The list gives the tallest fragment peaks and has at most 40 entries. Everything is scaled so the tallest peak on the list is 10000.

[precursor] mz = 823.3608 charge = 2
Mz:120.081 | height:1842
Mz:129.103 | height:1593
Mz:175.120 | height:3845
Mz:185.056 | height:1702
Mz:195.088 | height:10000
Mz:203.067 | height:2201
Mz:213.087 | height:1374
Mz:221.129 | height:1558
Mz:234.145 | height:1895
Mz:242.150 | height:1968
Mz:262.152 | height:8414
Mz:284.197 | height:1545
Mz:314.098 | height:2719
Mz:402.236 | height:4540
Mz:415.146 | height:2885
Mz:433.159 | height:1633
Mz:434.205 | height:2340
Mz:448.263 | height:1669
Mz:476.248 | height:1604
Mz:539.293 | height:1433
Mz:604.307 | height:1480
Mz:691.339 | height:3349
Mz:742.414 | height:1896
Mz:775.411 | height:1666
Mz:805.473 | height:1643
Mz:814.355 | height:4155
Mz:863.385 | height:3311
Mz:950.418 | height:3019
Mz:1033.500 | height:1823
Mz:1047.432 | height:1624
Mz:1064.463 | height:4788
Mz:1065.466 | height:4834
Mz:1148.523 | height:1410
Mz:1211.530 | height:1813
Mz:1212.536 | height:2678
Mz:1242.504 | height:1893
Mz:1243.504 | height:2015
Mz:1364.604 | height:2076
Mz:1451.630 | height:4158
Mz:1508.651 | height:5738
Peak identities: 175.12 is y1 +R | 476.25 is y4 +TAE | 775.41 is y6 +WL | 1033.50 is y8 +EE | 1148.52 is y9 +D | 1364.60 is y11 +SE | 1451.63 is y12 +S | 1508.65 is y13 +G | 195.09 is b2 +HG | 814.36 is prec-H2O(2+)
Leading candidate: HGSSEDEEWLTAER (confidence 99%)
Molecular formula: C68H100N20O28
Calculated mass: 1644.7016 Da
Precursor mass error: +3.3 ppm
Species: Mus musculus
Neutral mass: 1644.707 Da
Order taken from the database: S4-E5, W9-L10, T11-E13
Likely interfering peptide: DSETFNSGDSGLGDSR, 2+, precursor 822.34. Ions: 203.07 is b2 | 262.15 is y2 | 433.16 is b4 | 604.31 is y6 | 691.34 is y7 | 863.39 is y9 | 950.42 is y10 | 1064.46 is y11 | 1211.53 is y12

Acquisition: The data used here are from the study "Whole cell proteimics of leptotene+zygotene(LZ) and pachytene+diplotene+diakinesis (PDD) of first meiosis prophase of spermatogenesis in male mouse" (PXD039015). The sample originates from Mus musculus. The proteins had been digested by trypsin. Instrument and fragmentation method: Q Exactive Plus, HCD.